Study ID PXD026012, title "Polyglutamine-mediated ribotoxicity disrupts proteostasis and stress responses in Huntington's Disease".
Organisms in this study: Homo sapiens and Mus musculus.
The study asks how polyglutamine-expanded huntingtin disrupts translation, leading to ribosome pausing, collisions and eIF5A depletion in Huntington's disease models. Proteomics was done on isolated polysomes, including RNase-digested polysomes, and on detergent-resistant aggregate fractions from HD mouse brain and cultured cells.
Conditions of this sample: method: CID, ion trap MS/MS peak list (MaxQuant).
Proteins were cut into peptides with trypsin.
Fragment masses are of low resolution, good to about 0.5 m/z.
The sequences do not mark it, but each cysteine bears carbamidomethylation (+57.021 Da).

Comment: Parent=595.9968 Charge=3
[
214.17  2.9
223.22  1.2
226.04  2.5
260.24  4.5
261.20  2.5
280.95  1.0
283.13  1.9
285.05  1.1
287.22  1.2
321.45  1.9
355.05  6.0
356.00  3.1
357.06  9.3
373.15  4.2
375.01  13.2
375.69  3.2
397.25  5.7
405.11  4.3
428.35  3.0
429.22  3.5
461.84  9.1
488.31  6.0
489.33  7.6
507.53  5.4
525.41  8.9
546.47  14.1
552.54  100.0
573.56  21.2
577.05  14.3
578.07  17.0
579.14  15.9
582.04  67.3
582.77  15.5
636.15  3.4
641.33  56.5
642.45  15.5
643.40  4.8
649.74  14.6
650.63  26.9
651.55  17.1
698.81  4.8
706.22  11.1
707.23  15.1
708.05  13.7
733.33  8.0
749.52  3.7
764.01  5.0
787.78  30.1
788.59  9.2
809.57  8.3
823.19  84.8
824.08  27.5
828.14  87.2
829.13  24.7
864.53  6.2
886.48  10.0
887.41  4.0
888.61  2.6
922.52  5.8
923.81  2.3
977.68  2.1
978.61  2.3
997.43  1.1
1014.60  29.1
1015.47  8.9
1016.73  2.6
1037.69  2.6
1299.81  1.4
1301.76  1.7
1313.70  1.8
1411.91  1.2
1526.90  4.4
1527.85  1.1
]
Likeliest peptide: no reliable match